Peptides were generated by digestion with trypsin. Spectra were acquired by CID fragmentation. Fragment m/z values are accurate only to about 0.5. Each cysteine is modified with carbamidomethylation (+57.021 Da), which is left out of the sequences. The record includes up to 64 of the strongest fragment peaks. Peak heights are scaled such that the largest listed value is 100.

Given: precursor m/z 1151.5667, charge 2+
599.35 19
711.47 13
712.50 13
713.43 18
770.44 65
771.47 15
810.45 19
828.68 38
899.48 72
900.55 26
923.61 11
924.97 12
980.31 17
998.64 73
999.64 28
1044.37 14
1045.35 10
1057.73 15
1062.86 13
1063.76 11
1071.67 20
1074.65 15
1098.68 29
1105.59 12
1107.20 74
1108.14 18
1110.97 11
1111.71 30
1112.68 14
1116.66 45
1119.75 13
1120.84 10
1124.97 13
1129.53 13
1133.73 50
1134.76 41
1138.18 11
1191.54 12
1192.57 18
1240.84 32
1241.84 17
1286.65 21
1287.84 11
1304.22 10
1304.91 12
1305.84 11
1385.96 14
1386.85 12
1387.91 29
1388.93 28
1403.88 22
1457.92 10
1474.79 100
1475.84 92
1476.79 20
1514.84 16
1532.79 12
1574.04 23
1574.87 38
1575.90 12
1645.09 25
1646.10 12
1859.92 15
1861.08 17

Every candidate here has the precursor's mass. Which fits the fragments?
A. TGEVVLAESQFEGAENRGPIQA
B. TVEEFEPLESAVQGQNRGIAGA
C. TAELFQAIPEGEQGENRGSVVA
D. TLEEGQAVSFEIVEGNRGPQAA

D, that is, TLEEGQAVSFEIVEGNRGPQAA. Count of matched b and y ions: 2 for A, 3 for B, 4 for C and 22 for D.

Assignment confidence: near certain, 99%
Explained peaks:
m/z 599.35: y6
m/z 711.47: b7-H2O
m/z 713.43: y7
m/z 770.44: y8
m/z 771.47: y8 iso1
m/z 810.45: b8-H2O
m/z 828.68: b8
m/z 899.48: y9
m/z 900.55: y9 iso1
m/z 980.31: y19++
m/z 998.64: y10
m/z 999.64: y10 iso1
m/z 1062.86: b10 or b20-H2O++
m/z 1107.20: b21++
m/z 1111.71: y11
m/z 1112.68: y11 iso1
m/z 1191.54: b11
m/z 1240.84: y12
m/z 1241.84: y12 iso1
m/z 1286.65: b12-H2O
m/z 1287.84: b12-H2O iso1
m/z 1304.91: b12
m/z 1305.84: b12 iso1
m/z 1385.96: b13-H2O
m/z 1387.91: y13
m/z 1388.93: y13 iso1
m/z 1403.88: b13
m/z 1457.92: y14-NH3
m/z 1474.79: y14
m/z 1475.84: y14 iso1
m/z 1514.84: b14-H2O
m/z 1532.79: b14
m/z 1574.04: y15
m/z 1645.09: y16
m/z 1646.10: y16 iso1
m/z 1859.92: b17
m/z 1861.08: b17 iso1